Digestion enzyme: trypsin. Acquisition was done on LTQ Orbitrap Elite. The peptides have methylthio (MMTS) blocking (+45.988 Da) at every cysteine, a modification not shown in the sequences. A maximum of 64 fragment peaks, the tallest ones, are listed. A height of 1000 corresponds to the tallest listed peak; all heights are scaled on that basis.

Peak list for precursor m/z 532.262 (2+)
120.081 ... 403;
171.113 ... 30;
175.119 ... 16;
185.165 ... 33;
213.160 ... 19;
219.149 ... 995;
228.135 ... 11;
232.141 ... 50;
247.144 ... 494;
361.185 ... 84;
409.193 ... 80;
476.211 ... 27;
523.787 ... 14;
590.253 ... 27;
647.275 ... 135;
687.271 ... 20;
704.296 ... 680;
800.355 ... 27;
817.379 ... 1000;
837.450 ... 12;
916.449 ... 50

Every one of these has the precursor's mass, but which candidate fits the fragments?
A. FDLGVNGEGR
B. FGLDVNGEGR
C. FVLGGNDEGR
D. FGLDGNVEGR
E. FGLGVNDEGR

The peptide is FVLGGNDEGR (C).

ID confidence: firm, 99%
Fragment matches: 175.119: y1, 232.141: y2, 361.185: y3, 476.211: y4, 590.253: y5, 647.275: y6, 704.296: y7, 817.379: y8, 409.193: y8 2+, 916.449: y9, 247.144: b2, 687.271: y7-NH3, 800.355: y8-NH3, 219.149: a2, 171.113: int LG, 185.165: int VL-CO, 213.160: int VL, 228.135: int LGG, 120.081: imm. F